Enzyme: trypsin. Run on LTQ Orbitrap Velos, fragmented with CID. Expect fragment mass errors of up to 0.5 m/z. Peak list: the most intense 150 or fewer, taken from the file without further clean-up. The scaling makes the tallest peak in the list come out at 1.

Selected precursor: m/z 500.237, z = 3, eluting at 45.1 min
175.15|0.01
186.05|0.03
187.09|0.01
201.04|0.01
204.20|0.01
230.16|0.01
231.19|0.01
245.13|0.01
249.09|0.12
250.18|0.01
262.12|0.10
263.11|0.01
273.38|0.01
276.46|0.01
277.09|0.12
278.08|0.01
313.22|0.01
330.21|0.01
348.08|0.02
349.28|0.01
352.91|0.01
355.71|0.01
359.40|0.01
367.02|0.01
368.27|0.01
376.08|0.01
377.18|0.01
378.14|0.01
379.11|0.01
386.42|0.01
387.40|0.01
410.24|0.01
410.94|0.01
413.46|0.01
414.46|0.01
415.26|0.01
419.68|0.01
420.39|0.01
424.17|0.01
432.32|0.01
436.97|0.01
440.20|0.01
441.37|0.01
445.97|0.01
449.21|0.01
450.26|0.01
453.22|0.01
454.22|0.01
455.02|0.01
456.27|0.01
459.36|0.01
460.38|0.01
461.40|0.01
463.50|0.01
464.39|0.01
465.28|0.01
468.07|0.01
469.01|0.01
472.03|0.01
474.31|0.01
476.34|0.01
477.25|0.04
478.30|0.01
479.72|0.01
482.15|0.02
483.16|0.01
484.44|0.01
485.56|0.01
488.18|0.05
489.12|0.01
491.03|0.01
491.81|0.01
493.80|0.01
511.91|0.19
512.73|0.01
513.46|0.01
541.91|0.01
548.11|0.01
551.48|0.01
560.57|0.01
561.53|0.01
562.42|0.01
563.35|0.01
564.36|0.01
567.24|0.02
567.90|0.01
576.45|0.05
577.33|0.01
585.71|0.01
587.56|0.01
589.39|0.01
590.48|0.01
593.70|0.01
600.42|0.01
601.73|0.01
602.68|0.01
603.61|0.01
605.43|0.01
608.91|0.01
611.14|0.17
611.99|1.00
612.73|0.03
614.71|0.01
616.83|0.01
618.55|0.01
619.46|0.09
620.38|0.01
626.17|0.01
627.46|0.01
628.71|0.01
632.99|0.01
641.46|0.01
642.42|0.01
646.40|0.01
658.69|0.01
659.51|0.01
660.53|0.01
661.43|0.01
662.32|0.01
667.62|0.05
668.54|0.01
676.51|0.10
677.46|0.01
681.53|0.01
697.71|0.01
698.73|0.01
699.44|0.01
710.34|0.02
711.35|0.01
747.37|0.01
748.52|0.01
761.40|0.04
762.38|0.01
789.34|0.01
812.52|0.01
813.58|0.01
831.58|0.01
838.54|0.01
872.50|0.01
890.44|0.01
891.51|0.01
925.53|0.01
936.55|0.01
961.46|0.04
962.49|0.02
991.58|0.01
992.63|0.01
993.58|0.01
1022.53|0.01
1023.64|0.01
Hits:
  FEAEPSKFWDSR 99%
PTMs: none; Elemental formula: C69H95N17O21; Monoisotopic mass: 1497.6888 Da; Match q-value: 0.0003; Measured neutral mass: 1497.689 Da
Peaks accounted for: a2 249.09, y2 262.12, b2 277.09, b4 477.25, b4 iso1 478.30, y8++ 511.91, y9-H2O++ 567.24, y9++ 576.45, y10++ 611.99, b10++ 619.46, y11++ 676.51, a7 761.40